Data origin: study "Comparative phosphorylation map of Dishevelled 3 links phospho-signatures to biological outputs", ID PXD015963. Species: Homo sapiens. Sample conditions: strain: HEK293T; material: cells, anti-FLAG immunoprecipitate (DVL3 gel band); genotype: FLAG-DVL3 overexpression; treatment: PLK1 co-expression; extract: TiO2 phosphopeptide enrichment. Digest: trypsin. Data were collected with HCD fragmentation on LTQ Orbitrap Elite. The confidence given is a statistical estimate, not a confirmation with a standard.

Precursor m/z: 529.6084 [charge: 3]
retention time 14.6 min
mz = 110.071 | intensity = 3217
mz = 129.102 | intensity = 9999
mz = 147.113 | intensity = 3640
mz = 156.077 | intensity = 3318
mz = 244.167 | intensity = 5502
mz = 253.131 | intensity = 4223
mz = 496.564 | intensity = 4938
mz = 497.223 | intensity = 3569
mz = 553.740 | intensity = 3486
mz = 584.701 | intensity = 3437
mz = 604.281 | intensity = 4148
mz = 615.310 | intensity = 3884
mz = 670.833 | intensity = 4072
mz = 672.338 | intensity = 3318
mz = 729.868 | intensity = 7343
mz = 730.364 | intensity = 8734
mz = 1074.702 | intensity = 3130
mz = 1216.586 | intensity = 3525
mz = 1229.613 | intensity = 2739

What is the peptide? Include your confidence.
KTQQEGEEREKPK - 0.99

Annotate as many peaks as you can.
{"129.102": "y_1-H2O", "730.364": "y_12++ M+1", "729.868": "y_12++", "244.167": "y_2", "670.833": "y_11-NH3++", "615.310": "b_5", "147.113": "y_1", "672.338": "b_6", "1229.613": "y_10"}

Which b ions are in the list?
b5 and b6.

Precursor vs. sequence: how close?
The expected m/z is 529.6093, making the error -1.7 ppm.

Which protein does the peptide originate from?
Nucleolar protein 14 (NOP14, P78316), residues 175 to 187.

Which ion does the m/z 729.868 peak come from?
m/z 729.868 is identified as y_12++, representing the last 12 residues (TQQEGEEREKPK), charge 2+.